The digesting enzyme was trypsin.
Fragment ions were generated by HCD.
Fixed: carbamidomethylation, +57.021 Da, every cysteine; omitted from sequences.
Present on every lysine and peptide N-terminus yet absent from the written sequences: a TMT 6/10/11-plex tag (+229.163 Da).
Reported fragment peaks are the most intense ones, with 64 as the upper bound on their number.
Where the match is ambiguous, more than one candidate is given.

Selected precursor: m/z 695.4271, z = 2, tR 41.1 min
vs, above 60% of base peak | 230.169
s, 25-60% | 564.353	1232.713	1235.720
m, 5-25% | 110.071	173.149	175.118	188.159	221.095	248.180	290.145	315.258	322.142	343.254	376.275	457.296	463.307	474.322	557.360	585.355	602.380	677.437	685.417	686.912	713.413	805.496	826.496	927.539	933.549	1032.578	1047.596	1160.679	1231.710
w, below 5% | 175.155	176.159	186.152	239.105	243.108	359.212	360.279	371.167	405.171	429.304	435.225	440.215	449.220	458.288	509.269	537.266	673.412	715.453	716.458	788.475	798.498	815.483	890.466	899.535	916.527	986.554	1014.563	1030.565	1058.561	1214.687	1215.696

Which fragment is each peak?
tag ion	230.169
internal-NQ	243.108
a1	315.258
b1	343.254
internal-NQQ	371.167
y1	376.275
a2	429.304
b2	457.296
y2	463.307
a3	557.360
y3	564.353
b3	585.355
y4	677.437
a4	685.417
p-NH3++	686.912
b4	713.413
y5-NH3	788.475
a5	798.498
y5	805.496
b5	826.496
y6-NH3	916.527
b6	927.539
y6	933.549
y7-NH3	1030.565
y7	1047.596

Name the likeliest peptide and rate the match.
LNQQLTSK
Match probability: 99%

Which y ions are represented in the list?
y1, y2, y3, y4, y5, y6 and y7.

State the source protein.
Golgb1 protein (Golgb1, B2RWW2, Mus musculus), residues 2785 to 2792.